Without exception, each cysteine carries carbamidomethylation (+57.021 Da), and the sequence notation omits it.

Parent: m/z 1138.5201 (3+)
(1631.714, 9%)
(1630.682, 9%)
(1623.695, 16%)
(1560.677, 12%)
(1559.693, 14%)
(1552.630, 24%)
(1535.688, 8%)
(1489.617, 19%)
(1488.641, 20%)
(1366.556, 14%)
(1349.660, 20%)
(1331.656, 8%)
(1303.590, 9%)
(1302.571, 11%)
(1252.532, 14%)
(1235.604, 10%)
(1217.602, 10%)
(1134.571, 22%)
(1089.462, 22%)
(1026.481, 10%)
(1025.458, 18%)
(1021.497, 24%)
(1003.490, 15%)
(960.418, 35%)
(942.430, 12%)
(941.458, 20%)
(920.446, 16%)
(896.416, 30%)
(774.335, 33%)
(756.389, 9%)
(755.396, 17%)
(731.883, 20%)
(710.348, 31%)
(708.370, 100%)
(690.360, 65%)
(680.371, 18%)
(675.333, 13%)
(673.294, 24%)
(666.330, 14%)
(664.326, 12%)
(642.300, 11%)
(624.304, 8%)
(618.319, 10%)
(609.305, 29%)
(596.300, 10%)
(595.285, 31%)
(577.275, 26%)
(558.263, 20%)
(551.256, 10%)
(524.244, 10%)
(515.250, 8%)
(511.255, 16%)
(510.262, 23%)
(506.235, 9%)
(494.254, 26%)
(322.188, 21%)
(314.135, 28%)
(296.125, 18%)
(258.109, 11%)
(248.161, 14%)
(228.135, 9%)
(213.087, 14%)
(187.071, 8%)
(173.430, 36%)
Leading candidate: ALHGDTIPDTLTNLADAAAGENYEWTDM(+15.99)YTK
How sure: 99%
Also possible: none close
Precursor mass error: -0.6 ppm; Share of listed intensity explained: 71%; Backbone bonds with an ion: 19 of 30; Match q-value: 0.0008; Source protein: Rubredoxin (rbr, D5RD91); Location: 70-100; Species: Fusobacterium nucleatum
Peaks accounted for: 187.071 (AD internal), 213.087 (PD internal), 228.135 (NL internal), 248.161 (y2), 258.109 (ADA internal), 296.125 (PDT-H2O internal), 314.135 (PDT internal), 322.188 (b3), 511.255 (b10++), 558.263 (y4), 577.275 (b6-H2O), 595.285 (b6), 609.305 (b12-H2O++), 618.319 (b12++), 666.330 (b13-H2O++), 673.294 (y5), 675.333 (b13++), 680.371 (a7), 690.360 (b7-H2O), 708.370 (b7), 731.883 (b14++), 774.335 (y6), 896.416 (y7-CH4SO), 920.446 (b9), 960.418 (y7), 1003.490 (b10-H2O), 1021.497 (b10), 1025.458 (y8-CH4SO), 1089.462 (y8), 1134.571 (b11), 1217.602 (b12-H2O), 1252.532 (y9), 1302.571 (y10-CH4SO), 1331.656 (b13-H2O), 1349.660 (b13), 1366.556 (y10), 1488.641 (y12-CH4SO), 1552.630 (y12), 1623.695 (y13)

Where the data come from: The sample material stems from Fusobacterium nucleatum subsp. nucleatum ATCC 23726. Recorded for this sample: strain: ATCC 23726. The enzyme used for digestion was trypsin. Instrument: Orbitrap Fusion (fragmentation by HCD).